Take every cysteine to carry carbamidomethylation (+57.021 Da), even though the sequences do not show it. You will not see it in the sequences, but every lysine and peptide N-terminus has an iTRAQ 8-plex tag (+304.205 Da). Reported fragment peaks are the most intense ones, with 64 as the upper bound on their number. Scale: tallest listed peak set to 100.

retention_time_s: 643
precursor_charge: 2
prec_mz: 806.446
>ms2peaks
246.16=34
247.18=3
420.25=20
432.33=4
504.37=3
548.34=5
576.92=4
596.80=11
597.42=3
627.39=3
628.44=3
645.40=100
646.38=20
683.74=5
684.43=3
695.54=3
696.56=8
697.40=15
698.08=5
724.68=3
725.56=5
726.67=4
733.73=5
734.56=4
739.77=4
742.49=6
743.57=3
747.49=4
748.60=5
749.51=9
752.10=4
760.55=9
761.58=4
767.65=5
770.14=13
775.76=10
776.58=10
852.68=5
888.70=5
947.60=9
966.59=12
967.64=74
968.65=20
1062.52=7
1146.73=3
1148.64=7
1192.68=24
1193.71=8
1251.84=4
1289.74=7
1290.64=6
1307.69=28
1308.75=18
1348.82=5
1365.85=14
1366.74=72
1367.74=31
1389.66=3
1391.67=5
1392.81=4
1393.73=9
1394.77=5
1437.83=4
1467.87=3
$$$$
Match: DKDGQVDAR
Confidence: 0.99
Close rivals: none in contention
Mods: only the fixed ones; Molecular formula: C53[13C]14H114N20[15N]2O23; Calculated mass: 1610.8838 Da; Backbone bonds with an ion: 6 of 8; Order not fixed by the main ion series: G4-V6
Interpreted peaks:
645.40: y6
967.64: b3
1366.74: b7
246.16: y2
1367.74: b7+i
1192.68: y8
968.65: b3+i
420.25: b1
646.38: y6+i
596.80: y8^2
760.55: y7
1193.71: y8+i
742.49: y7-H2O
852.68: b2
1348.82: b7-H2O
761.58: y7+i
1437.83: b8
1251.84: b6
743.57: y7-H2O+i
627.39: y6-H2O

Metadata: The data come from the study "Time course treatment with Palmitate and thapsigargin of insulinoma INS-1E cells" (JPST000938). This sample is of Rattus rattus origin. Conditions of this sample: material: INS-1E insulinoma cells; strain: INS-1E. The peptides come from proteins digested with trypsin. Spectra were recorded on LTQ Orbitrap Velos using CID fragmentation. Low-resolution MS/MS; allow 0.5 m/z on fragment masses.